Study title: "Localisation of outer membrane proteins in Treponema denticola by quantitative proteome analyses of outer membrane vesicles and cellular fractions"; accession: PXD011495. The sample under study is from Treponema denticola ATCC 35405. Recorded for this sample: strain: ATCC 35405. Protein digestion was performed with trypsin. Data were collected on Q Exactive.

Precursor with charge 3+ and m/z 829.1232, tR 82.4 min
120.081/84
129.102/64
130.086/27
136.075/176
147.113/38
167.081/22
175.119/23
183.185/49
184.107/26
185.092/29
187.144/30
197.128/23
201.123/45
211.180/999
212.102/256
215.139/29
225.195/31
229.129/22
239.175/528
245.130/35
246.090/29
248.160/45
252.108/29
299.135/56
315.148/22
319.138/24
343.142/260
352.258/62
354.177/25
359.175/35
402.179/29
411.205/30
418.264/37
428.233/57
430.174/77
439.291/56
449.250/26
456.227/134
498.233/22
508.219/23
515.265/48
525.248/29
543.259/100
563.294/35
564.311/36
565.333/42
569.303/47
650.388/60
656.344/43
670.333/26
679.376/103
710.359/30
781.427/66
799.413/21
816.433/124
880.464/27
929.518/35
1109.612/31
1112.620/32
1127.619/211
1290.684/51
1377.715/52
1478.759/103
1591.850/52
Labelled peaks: imm F at 120.081; y1-H2O+ at 129.102; y1-NH3+ at 130.086; imm Y at 136.075; y1+ at 147.113; internal-SP-H2O at 167.081; internal-PN-CO at 184.107; internal-SP at 185.092; internal-IT-CO at 187.144; internal-IT-H2O at 197.128; y4-NH3++ at 201.123; a2+ at 211.180; internal-PN at 212.102; internal-IT at 215.139; b2+ at 239.175; internal-ML at 245.130; internal-NM at 246.090; y2+ at 248.160; internal-HN at 252.108; internal-SPN at 299.135; internal-NFG at 319.138; internal-PNM at 343.142; b3+ at 352.258; internal-NML at 359.175; y4+ at 418.264; internal-SPNM at 430.174; b4+ at 439.291; internal-PTLH at 449.250; internal-PNML at 456.227; internal-PTLHN at 563.294; y10++ at 564.311; y5+ at 565.333; b6+ at 650.388; y6+ at 679.376; internal-PTLHNF at 710.359; b7+ at 781.427; y7-NH3+ at 799.413; y7+ at 816.433; y8+ at 929.518; y10-H2O+ at 1109.612; y10+ at 1127.619; y11+ at 1290.684; y12+ at 1377.715; y13+ at 1478.759; y14+ at 1591.850
Interpretation: (+26.02)-LVISPNMLITSYPTLHNFGLTK - 0.90
PTMs: an acetaldehyde adduct on the N-terminus; Calculated monoisotopic mass: 2484.3451 Da; Error: +1.1 ppm; Share of listed intensity explained: 86%; Bonds covered: 17 of 21; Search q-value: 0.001; Protein's organism: Treponema denticola; Order not fixed by the main ion series: L1-V2, P5-N6, P13-T14, G19-L20